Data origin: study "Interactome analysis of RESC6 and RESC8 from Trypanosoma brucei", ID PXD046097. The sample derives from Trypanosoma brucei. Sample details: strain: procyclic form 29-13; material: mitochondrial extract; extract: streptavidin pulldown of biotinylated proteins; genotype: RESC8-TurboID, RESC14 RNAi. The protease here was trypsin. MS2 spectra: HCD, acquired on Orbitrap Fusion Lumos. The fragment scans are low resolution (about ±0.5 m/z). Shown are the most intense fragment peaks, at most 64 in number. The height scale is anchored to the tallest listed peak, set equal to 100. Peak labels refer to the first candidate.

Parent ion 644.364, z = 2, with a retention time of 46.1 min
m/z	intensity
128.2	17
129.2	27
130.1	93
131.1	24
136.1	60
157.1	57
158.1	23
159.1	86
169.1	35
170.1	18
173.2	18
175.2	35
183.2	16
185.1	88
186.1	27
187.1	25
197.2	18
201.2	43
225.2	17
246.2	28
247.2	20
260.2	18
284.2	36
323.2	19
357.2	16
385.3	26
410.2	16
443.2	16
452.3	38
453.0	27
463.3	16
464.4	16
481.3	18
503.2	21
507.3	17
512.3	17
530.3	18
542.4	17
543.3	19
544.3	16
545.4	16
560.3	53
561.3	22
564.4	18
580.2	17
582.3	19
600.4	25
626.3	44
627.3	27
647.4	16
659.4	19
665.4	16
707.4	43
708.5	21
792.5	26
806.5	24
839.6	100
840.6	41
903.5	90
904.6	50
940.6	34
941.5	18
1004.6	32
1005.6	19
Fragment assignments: 175.2: y(1) +R, 246.2: y(2) +A, 507.3: y(4) +M[Oxidation]N, 707.4: y(6) +SL, 806.5: y(7) +V, 903.5: y(8) +P, 452.3: y(8)^2+, 1004.6: y(9) +T, 185.1: b(2) +AL, 284.2: b(3) +V, 385.3: b(4) +T, 464.4: b(5)-H2O, 157.1: a(2), 357.2: a(4), 708.5: y(6) 13C, 904.6: y(8) 13C, 1005.6: y(9) 13C
Proposed peptides: {"ALVTPVSLM[Oxidation]NAR": "firm"}
Mods: oxidation on M9
Elemental formula: C55H98N16O17S
Calculated monoisotopic mass: 1286.7017 Da
Explained intensity: 33%
Bond coverage: 8 of 11
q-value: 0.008
Protein: Uncharacterized protein (Tb09.160.4750, Q38ET1)
Measured neutral mass: 1286.713 Da
Residues the ladder does not order: A1-L2, S7-L8, M9-N10